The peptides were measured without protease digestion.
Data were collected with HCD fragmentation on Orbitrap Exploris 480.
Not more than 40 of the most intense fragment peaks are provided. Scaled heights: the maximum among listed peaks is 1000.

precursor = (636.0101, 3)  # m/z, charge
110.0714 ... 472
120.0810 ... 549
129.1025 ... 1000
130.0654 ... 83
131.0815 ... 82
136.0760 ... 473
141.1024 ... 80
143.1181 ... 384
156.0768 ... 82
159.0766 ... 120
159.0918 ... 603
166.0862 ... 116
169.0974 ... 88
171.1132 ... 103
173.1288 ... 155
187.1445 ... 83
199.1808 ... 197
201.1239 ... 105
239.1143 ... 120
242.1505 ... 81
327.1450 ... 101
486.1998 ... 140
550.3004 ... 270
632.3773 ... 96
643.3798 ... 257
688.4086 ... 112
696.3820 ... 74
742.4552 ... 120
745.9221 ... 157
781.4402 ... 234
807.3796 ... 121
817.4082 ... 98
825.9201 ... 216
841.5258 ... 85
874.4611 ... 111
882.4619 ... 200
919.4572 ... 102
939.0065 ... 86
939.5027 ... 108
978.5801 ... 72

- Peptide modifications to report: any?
  None.

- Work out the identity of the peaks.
  110.0714 is H immonium, 129.1025 is y1-H2O+, 131.0815 is a2+, 159.0766 is b2+, 159.0918 is W immonium, 173.1288 is y3++, 327.1450 is b3-H2O+, 643.3798 is y7+, 688.4086 is y14++, 742.4552 is y8+, 745.9221 is y15++, 781.4402 is y16++, 841.5258 is y9+, 978.5801 is y10+

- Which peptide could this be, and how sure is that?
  {"ASWADLVNAHVVPGSGVVK": "confident, 99%"}

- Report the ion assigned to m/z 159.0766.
  m/z: 159.0766 | Ion: b2+ | Description: the first 2 residues (AS), charge 1+